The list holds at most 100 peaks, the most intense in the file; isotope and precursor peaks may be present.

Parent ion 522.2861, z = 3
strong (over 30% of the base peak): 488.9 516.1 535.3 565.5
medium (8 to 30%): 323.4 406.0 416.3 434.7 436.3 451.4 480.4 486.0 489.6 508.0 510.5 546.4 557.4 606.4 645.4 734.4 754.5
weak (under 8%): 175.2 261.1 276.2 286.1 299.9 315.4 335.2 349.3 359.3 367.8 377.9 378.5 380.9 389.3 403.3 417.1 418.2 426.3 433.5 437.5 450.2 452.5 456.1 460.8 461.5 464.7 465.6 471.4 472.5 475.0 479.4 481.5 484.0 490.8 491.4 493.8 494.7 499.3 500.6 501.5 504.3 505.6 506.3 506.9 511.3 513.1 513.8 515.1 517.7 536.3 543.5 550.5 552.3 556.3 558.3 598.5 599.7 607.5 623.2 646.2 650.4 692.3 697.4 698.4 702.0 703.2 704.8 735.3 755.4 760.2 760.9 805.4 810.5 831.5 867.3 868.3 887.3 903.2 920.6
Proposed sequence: [TMTpro]-QIVDAQAVC[Carbamidomethyl]TR [0.99]
Theoretical neutral mass: 1563.8364 Da
Explained intensity: 49%
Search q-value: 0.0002
Source protein: Protein PML (PML, P29590)
Protein positions: 121-131
Measured neutral mass: 1563.836 Da
Fragment matches: y2 = 276.2, y3 = 436.3, y4 = 535.3, y5 = 606.4, y6 = 734.4, y6²⁺ = 367.8, y7²⁺ = 403.3, y8 = 920.6, y8²⁺ = 460.8, y9²⁺ = 510.5, b2 = 546.4, b3 = 645.4, b3²⁺ = 323.4, b5 = 831.5, b5²⁺ = 416.3, b6²⁺ = 480.4, b7²⁺ = 516.1, b8²⁺ = 565.5, y3 M+1 = 437.5, y4 M+1 = 536.3, y5 M+1 = 607.5, b3 M+1 = 646.2, y6 M+1 = 735.3

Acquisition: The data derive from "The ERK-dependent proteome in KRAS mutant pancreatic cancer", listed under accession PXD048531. Species: Homo sapiens. The study maps ERK-dependent protein and phosphosite changes in KRAS mutant pancreatic cancer cell lines treated with the selective ERK1/2 inhibitor SCH772984 or DMSO for 1 and 24 h. Each cell line forms one TMTpro 16-plex set (quadruplicates per condition and time), fractionated by high-pH reversed phase and analysed for global proteome and Fe-NTA/TiO2-enriched phosphoproteome. Conditions of this sample: material: cultured cells; health: pancreatic ductal adenocarcinoma (KRAS mutant); extract: total peptides (global proteome); multiplexed conditions: SCH772984 1 uM vs vehicle (DMSO), 1 h and 24 h; fraction: 16. Proteolysis: trypsin. Run on Orbitrap Fusion Lumos, fragmented with CID. Fragment tolerance: 0.5 m/z.